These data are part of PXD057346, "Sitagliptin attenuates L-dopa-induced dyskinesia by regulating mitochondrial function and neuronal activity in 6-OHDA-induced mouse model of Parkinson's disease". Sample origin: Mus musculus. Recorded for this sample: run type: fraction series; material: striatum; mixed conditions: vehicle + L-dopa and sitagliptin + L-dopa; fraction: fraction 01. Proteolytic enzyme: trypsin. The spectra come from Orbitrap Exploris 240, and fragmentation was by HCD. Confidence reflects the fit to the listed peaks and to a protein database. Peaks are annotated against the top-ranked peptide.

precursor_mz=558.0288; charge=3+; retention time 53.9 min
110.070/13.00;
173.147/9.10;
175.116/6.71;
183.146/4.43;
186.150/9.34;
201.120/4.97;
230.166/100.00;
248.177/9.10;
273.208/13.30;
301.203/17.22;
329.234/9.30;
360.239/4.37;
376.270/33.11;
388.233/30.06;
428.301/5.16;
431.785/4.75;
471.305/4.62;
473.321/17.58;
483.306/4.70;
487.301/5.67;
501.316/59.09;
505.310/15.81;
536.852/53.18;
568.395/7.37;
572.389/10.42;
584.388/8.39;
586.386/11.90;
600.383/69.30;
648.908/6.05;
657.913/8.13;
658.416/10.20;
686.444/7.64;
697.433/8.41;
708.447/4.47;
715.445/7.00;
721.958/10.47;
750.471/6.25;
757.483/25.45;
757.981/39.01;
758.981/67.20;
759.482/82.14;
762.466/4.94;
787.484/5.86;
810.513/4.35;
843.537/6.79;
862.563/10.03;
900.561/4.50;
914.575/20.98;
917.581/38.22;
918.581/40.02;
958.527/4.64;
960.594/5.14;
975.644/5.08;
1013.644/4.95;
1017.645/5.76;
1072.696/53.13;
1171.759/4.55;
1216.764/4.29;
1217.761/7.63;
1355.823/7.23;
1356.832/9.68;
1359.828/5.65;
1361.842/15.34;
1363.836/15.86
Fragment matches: y1 376.27; y2 505.31; y3 862.56; y3²⁺ 431.79; y4 975.64; y5 1072.70; y5²⁺ 536.85; y6 1171.76; y6²⁺ 586.39; y8²⁺ 686.44; b1 301.20; b2 388.23; b3 501.32; b4 600.38; b5 697.43; b6 810.51; b7²⁺ 584.39; b8²⁺ 648.91; y2-H2O 487.30; b3-H2O 483.31; a1 273.21; a2 360.24; a3 473.32; a4 572.39; int SL 201.12; int PLK[+229.1629] 568.40; intact tag 230.17
Possible sequences:
#1 [+229.1629]-ASLVPLK[+229.1629]EK[+229.1629] 0.99
Modified residues: a TMT 6/10/11-plex tag on the N-terminus, a TMT 6/10/11-plex tag on K7 and a TMT 6/10/11-plex tag on K9; Formula: C69[13C]12H141N14[15N]3O19; Theoretical neutral mass: 1671.0903 Da; Error: -15.4 ppm; Matched intensity: 51%; Bonds covered: 8 of 8; Precursor neutral mass: 1671.065 Da